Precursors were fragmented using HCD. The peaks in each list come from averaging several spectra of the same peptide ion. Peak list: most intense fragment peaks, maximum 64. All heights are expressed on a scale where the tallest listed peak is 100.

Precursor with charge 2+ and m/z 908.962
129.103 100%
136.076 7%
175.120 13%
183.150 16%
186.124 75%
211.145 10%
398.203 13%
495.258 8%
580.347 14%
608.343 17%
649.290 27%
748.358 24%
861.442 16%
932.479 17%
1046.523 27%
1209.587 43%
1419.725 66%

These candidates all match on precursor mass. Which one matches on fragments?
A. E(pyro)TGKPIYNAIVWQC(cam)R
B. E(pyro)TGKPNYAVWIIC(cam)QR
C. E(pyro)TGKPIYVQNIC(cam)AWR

Option A.

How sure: 0.99
Interpreted peaks: 136.076: imm Y, 175.120: y1+, 183.150: internal PI-CO, 186.124: internal GK, 211.145: internal PI, 398.203: b4+, 495.258: b5+, 580.347: a6+, 608.343: b6+, 649.290: y4+, 748.358: y5+, 861.442: y6+, 932.479: y7+, 1046.523: y8+, 1209.587: y9+, 1419.725: y11+